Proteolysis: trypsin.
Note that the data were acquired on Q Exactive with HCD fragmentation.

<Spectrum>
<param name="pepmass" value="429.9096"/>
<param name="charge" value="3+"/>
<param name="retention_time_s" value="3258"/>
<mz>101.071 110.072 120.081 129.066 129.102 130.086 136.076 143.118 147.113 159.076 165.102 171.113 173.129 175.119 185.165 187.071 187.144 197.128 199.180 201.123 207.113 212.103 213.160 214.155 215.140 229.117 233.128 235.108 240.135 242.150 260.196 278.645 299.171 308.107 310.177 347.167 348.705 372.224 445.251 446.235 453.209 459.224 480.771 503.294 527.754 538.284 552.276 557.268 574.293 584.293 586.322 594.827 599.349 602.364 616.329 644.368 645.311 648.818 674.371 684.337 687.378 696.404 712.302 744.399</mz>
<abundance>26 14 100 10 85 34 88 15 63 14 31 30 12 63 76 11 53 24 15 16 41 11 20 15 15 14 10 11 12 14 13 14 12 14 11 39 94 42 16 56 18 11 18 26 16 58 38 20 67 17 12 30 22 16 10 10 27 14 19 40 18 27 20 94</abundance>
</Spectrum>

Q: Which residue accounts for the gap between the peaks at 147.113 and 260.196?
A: The gap comes to 113.083. The residue that fits is leucine or isoleucine (L/I), residue mass 113.084.

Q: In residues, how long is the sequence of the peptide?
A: 12 amino acid residues.

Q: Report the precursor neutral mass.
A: 1286.707 Da; that is (m/z − 1.00728) times 3.

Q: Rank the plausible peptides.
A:
1. VLDASKDGEILK - firm, 99%

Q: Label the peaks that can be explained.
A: 129.102 [y1-H2O] | 130.086 [y1-NH3] | 147.113 [y1] | 185.165 [a2] | 187.144 [y3++] | 213.160 [b2] | 260.196 [y2] | 310.177 [b3-H2O] | 445.251 [y8++] | 480.771 [y9++] | 538.284 [y10++] | 594.827 [y11++] | 674.371 [y6]

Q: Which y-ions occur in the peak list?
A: y1, y2, y3, y6, y8, y9, y10 and y11.

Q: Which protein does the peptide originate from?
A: PX domain-containing protein (NEMVEDRAFT_v1g247042, A7SS20), residues 70 to 81.

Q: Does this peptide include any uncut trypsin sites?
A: 1 altogether: after K6.

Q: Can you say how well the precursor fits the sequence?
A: The theoretical m/z is 429.9100, which gives an error of -0.9 ppm.